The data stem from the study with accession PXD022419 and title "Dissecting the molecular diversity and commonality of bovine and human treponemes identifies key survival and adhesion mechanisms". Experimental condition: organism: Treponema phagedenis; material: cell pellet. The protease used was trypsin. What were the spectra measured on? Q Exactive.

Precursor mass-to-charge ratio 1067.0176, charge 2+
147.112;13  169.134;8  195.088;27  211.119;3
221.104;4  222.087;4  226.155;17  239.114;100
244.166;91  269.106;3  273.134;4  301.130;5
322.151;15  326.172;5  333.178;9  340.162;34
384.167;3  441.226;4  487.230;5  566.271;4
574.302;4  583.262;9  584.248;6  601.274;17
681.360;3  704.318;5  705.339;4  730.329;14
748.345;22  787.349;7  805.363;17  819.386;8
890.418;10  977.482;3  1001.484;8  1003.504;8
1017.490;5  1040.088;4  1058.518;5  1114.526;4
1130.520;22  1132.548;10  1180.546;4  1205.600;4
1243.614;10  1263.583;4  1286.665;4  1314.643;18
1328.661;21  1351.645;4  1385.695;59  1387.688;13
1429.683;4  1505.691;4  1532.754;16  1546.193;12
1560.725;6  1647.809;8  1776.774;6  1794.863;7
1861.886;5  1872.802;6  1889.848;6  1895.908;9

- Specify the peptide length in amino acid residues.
  19 residues long.

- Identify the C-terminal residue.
  Lysine, symbol K.

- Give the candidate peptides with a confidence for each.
  THTFNFGPVELANMC[+57.0215]GIPK
Reliability: near certain, 99%
Alternatives: nothing close

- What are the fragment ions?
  [(147.112, "y1"), (211.119, "a2"), (221.104, "b2-H2O"), (226.155, "y2-H2O"), (239.114, "b2"), (244.166, "y2"), (322.151, "b3-H2O"), (326.172, "int. PVE"), (340.162, "b3"), (487.230, "b4"), (574.302, "y5"), (583.262, "b5-H2O"), (584.248, "b5-NH3"), (601.274, "b5"), (705.339, "y6"), (730.329, "b6-H2O"), (748.345, "b6"), (787.349, "b7-H2O"), (805.363, "b7"), (819.386, "y7"), (890.418, "y8"), (1001.484, "b9"), (1003.504, "y9"), (1058.518, "precursor-NH3²⁺"), (1114.526, "y10-H2O"), (1130.520, "b10"), (1132.548, "y10"), (1243.614, "b11"), (1314.643, "b12"), (1328.661, "y12"), (1385.695, "y13"), (1532.754, "y14"), (1776.774, "b16"), (1889.848, "b17")]

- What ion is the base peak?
  The signal at m/z 239.114 corresponds to b2, namely the first 2 residues (TH), charge 1+.

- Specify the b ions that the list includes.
  b2, b3, b4, b5, b6, b7, b9, b10, b11, b12, b16 and b17.